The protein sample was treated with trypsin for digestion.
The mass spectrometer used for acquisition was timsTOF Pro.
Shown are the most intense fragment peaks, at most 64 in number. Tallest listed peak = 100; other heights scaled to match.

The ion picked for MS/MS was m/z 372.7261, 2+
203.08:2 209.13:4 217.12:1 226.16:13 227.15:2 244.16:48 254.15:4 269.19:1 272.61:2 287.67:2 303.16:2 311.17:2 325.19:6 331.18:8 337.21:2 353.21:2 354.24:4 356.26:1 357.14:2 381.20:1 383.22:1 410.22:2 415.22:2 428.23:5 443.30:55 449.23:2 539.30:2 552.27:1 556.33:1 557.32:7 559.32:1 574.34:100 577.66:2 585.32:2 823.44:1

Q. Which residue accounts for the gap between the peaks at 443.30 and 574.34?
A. They sit 131.04 apart, and that matches methionine (M) (residue mass 131.04).

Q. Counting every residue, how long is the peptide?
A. It contains 7 residues.

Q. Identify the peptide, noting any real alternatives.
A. GLMAKPK - 85%

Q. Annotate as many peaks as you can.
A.
- 244.16: y2
- 443.30: y4
- 574.34: y5
- 287.67: y5 2+
- 226.16: y2-H2O
- 557.32: y5-NH3
- 203.08: int(MA)
- 331.18: int(MAK)

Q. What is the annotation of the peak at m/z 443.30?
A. m/z 443.30: y4, the last 4 residues (AKPK), charge 1+.

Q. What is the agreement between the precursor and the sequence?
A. Calculated m/z: 372.7255; error: +1.7 ppm.

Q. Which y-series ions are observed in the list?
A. y2, y4 and y5.